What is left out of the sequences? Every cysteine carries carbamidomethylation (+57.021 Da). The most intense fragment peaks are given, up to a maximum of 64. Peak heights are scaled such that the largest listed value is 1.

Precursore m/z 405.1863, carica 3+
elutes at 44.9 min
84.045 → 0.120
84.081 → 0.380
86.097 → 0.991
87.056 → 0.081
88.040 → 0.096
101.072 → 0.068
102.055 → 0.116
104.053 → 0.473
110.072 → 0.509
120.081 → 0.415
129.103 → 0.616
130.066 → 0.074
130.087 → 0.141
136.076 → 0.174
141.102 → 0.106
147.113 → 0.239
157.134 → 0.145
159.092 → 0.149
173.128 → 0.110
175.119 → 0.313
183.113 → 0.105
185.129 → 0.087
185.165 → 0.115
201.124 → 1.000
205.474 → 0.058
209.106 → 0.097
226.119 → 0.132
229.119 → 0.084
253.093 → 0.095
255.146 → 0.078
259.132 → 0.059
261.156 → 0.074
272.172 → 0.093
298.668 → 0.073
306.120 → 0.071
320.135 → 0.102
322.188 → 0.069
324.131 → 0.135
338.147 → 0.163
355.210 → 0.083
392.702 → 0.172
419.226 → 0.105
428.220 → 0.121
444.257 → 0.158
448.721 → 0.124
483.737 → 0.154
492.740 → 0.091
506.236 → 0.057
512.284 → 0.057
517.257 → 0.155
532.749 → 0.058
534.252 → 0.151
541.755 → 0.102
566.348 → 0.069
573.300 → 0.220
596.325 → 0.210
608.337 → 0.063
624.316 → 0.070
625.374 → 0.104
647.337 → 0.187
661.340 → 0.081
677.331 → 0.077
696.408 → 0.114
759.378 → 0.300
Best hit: MADHWETAPR, probability 0.99
Mods: none | Calculated mass: 1212.5346 Da | Error: +2.0 ppm | Matched intensity: 28% | Bonds covered: 8 of 9 | Source protein: YLP motif-containing protein 1 (YLPM1, P49750) | Residues: 1983-1992 | Organism: Homo sapiens | Neutral mass: 1212.537 Da
Matched peaks:
- immonium E-18, 84.045
- immonium D, 88.040
- immonium E, 102.055
- immonium M, 104.053
- immonium H, 110.072
- immonium W, 159.092
- y1, 175.119
- y2-17, 255.146
- y2, 272.172
- internal-ADH, 324.131
- y4, 444.257
- y7^2, 448.721
- y8^2, 506.236
- y9-18^2, 532.749
- y9^2, 541.755
- y5, 573.300
- y6, 759.378

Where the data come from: The material is from Homo sapiens. Conditions of this sample: material: cells; extract: anti-Flag immunoprecipitation. Protein digestion was performed with trypsin. Fragmentation by HCD; spectra measured on Q Exactive HF.